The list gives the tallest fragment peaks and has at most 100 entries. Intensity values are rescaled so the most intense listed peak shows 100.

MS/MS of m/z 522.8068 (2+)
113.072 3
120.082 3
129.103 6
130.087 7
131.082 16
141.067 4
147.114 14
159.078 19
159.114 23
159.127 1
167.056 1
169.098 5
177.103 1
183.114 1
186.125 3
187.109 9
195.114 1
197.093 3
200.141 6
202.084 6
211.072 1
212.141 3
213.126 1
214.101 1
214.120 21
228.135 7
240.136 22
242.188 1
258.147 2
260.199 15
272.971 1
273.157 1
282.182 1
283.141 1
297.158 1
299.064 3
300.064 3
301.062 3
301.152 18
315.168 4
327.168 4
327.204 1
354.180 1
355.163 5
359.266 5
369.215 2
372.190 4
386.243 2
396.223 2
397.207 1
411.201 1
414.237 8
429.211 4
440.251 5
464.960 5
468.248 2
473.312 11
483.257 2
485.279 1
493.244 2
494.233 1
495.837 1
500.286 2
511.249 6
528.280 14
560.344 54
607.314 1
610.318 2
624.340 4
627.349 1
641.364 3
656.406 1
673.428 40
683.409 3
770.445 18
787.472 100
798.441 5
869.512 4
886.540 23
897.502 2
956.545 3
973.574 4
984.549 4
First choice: ASVNLSNVLK, secure
Modified residues: none | Chemical formula: C45H81N13O15 | Error: +1.5 ppm | Share of listed intensity explained: 82% | Observed mass: 1043.599 Da
Fragment assignments:
mz,ion
129.103,y_1-H2O
130.087,y_1-NH3
131.082,a_2
141.067,b_2-H2O
147.114,y_1
159.078,b_2
159.114,int. SV-CO
169.098,int. SV-H2O
186.125,int. VN-CO
187.109,int. SV
200.141,int. NL-CO
202.084,int. SN
214.120,int. VN
228.135,int. NL
240.136,b_3-H2O
242.188,y_2-H2O
258.147,b_3
260.199,y_2
283.141,int. SVN-H2O
297.158,int. NLS-H2O
301.152,int. SVN
315.168,int. NLS
327.204,int. VNL
354.180,b_4-H2O
355.163,b_4-NH3
359.266,y_3
372.190,b_4
414.237,int. SVNL
429.211,int. NLSN
468.248,b_5-NH3
473.312,y_4
485.279,b_5
560.344,y_5
656.406,y_6-NH3
673.428,y_6
770.445,y_7-NH3
787.472,y_7
869.512,y_8-NH3
886.540,y_8
956.545,y_9-NH3
973.574,y_9

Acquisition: Origin (species): Homo sapiens. Method used for fragmentation: HCD.